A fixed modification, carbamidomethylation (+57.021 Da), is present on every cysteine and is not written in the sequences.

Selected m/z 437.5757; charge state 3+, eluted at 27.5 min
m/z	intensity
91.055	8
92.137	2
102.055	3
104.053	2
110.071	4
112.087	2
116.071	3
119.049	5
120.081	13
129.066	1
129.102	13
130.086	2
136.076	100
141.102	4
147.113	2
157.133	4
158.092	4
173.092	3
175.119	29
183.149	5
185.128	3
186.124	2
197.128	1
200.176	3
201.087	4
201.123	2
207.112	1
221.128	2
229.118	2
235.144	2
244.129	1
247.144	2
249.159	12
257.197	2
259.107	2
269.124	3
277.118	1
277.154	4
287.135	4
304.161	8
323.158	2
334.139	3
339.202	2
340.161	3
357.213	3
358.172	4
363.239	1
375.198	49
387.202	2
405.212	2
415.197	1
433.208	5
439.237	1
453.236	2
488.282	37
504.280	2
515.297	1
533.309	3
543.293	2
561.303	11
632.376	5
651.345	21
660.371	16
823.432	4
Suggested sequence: KVEFGVYLAER (0.99)
Modifications: none
Monoisotopic mass: 1309.7030 Da
Share of listed intensity explained: 82%
Species: Roseburia intestinalis
Precursor neutral mass: 1309.705 Da
Identified fragments:
91.055	8	?
92.137	2	?
102.055	3	imm. E
104.053	2	?
110.071	4	?
112.087	2	imm. R-NH3
116.071	3	?
119.049	5	?
120.081	13	imm. F
129.066	1	?
129.102	13	?
130.086	2	?
136.076	100	imm. Y
141.102	4	?
147.113	2	?
157.133	4	internal-LA-CO
158.092	4	y1-NH3
173.092	3	internal-AE-CO
175.119	29	y1
183.149	5	?
185.128	3	internal-LA
186.124	2	?
197.128	1	?
200.176	3	a2
201.087	4	internal-AE
201.123	2	internal-VE-CO
207.112	1	?
221.128	2	?
229.118	2	internal-VE
235.144	2	?
244.129	1	b4-NH3^2
247.144	2	?
249.159	12	internal-YL-CO
257.197	2	?
259.107	2	internal-EF-H2O
269.124	3	?
277.118	1	internal-EF
277.154	4	internal-YL
287.135	4	y2-NH3
304.161	8	y2
323.158	2	?
334.139	3	internal-EFG
339.202	2	b3-H2O
340.161	3	?
357.213	3	b3
358.172	4	y3-NH3
363.239	1	?
375.198	49	y3
387.202	2	?
405.212	2	?
415.197	1	?
433.208	5	internal-VEFG
439.237	1	?
453.236	2	?
488.282	37	y4
504.280	2	b4
515.297	1	?
533.309	3	a5
543.293	2	b5-H2O
561.303	11	b5
632.376	5	a6
651.345	21	y5
660.371	16	b6
823.432	4	b7

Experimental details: Sample: Roseburia intestinalis L1-82. Sample details: strain: L1-82; genome: PRJNA30005; medium: YCFA with 0.5% glucose; time: mid-exponential phase. The protein sample was treated with trypsin for digestion. Acquisition details: instrument Q Exactive, fragmentation HCD.